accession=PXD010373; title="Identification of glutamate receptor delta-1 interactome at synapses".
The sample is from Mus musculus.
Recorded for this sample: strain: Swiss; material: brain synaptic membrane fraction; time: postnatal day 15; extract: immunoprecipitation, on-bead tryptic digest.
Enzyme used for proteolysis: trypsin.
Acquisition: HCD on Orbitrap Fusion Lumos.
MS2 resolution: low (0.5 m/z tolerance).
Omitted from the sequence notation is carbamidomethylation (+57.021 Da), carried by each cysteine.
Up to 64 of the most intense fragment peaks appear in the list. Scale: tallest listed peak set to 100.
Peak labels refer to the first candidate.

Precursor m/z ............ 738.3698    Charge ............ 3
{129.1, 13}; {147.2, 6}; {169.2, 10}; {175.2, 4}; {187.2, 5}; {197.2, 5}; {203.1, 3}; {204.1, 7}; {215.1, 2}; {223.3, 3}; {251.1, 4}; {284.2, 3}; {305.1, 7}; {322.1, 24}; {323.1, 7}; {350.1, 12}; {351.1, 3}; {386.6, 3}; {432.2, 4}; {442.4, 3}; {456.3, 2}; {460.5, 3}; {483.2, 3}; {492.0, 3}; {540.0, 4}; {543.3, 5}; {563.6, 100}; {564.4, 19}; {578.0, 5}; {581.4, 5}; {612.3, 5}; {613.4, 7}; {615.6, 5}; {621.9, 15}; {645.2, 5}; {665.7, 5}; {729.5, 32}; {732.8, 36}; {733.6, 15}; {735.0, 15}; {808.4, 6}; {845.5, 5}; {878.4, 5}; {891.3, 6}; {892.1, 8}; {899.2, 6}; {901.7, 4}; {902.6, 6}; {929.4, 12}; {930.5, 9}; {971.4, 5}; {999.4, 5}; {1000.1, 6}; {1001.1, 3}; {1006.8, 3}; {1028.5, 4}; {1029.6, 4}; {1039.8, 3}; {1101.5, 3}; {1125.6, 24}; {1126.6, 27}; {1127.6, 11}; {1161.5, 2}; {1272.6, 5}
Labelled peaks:
175.2 → y1 +R
432.2 → y4 +LGS
971.4 → y9
621.9 → b11^2
1125.6 → y11-18
1126.6 → y11-17
129.1 → a1
732.8 → precursor-18^3
Top hit: RREEEALVSGDAQPQDLGSR
Certainty: 0.65
Observed mass: 2212.088 Da